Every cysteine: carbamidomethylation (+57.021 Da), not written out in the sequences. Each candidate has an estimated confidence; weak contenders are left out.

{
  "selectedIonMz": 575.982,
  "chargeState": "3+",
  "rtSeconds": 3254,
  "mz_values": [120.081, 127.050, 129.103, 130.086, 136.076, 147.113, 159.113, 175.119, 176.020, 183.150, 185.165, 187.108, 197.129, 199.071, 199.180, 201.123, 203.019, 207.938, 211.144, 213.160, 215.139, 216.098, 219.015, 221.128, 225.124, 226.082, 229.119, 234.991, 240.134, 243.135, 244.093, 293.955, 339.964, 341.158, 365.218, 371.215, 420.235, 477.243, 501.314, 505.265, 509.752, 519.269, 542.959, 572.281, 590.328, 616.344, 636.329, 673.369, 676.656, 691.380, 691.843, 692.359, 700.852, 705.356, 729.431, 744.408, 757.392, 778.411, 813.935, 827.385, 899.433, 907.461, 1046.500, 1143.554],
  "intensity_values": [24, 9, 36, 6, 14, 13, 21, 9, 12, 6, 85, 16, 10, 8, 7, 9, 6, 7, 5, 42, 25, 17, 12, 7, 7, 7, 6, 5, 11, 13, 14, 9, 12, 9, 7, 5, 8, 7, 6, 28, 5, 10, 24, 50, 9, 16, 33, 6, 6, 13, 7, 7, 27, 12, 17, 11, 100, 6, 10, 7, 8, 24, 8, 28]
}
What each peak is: y13^2 at 757.392; a2 at 185.165; y10^2 at 572.281; b2 at 213.160; y11^2 at 636.329; y13^3 at 505.265; y10 at 1143.554; y12^2 at 700.852; internal IE-CO at 215.139; y14^3 at 542.959; immonium F at 120.081; internal QS at 216.098; b11-H2O^2 at 616.344; internal IE at 243.135; y6 at 705.356; y14^2 at 813.935; y1 at 175.119; y5 at 590.328; internal DL-CO at 201.123; y8 at 899.433; y9 at 1046.500; y12-H2O^2 at 691.843; internal IE-H2O at 225.124; y4 at 477.243; internal DL at 229.119
Likeliest peptide: VIIEKPFGHDLQSSR
Match probability: 99%
Mods: none | Theoretical neutral mass: 1724.9210 Da | Intensity explained: 60% | Bond coverage: 11 of 14 | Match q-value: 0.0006 | From protein: Glucose-6-phosphate 1-dehydrogenase (WBGene00284159, A0A2A6CKS0) | Neutral mass: 1724.924 Da

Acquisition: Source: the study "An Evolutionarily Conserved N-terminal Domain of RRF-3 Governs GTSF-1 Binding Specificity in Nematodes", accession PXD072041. The study covers Caenorhabditis briggsae and Pristionchus pacificus. Sample conditions: material: whole animals (gravid adults); genotype: wild type; treatment: IgG control (rabbit IgG); time: adult; extract: immunoprecipitation. enzyme=trypsin. Instrument = Q Exactive Plus; fragmentation = HCD.